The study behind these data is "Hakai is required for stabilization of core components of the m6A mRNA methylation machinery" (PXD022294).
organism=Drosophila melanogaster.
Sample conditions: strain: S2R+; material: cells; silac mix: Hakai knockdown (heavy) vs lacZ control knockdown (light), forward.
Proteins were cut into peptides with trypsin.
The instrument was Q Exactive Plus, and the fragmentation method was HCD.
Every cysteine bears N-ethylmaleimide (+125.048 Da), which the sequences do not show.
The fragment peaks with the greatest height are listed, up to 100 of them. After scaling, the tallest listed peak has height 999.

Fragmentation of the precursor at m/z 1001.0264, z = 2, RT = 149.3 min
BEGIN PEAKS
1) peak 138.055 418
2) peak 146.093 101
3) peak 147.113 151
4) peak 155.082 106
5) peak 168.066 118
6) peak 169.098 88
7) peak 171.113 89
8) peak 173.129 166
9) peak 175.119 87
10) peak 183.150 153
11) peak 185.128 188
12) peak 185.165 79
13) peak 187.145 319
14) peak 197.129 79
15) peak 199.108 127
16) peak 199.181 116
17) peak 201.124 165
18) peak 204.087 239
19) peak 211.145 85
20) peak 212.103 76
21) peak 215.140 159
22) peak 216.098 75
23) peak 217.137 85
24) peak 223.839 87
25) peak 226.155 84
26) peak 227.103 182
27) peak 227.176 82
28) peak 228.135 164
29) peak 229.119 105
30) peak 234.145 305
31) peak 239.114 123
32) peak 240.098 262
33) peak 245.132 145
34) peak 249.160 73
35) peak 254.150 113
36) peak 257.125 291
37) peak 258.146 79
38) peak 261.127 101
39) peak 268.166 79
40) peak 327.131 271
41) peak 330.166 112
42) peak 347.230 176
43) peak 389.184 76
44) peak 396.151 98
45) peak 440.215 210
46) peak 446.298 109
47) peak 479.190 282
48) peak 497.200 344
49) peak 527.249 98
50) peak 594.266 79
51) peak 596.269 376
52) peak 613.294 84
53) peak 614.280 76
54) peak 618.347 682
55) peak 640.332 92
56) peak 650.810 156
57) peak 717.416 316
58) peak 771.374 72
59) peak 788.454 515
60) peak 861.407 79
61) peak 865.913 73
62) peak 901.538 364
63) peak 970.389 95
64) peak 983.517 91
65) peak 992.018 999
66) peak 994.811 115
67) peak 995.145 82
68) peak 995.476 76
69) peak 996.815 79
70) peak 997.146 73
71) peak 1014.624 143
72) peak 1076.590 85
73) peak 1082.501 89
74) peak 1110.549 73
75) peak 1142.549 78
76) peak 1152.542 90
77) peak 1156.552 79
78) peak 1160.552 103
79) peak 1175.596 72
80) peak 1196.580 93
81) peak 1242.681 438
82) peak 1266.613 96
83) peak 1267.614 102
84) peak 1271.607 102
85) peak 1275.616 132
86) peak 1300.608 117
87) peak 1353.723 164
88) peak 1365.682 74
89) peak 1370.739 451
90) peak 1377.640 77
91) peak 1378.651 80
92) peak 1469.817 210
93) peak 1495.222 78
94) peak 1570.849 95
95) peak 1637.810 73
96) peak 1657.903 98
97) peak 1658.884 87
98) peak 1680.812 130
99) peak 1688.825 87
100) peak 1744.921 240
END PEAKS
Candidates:
* QQSSTVQCILAVGDVISK - 0.99
PTMs: only the fixed ones; Elemental formula: C85H145N23O30S; Backbone bonds with an ion: 14 of 17
Assignments: 992.018: p-H2O++; 618.347: y6; 788.454: y8; 1370.739: y12; 1242.681: y11; 901.538: y9; 717.416: y7; 234.145: y2; 257.125: b2; 327.131: b3-NH3; 240.098: b2-NH3; 1744.921: y16; 1469.817: y13; 185.128: int. LA; 347.230: y3; 173.129: int. TV-CO; 201.124: int. TV; 228.135: int. VQ; 1353.723: y12-NH3; 147.113: y1; 1014.624: y10; 239.114: b2-H2O; 199.181: int. IL-CO; 446.298: y4; 1267.614: b11-H2O isotope; 1266.613: b11-H2O; 970.389: b8-NH3; 1570.849: y14; 1082.501: b9-H2O; 171.113: int. AV; 613.294: b6-H2O; 227.176: int. IL; 614.280: b6-NH3; 216.098: int. QS; 1365.682: b12-H2O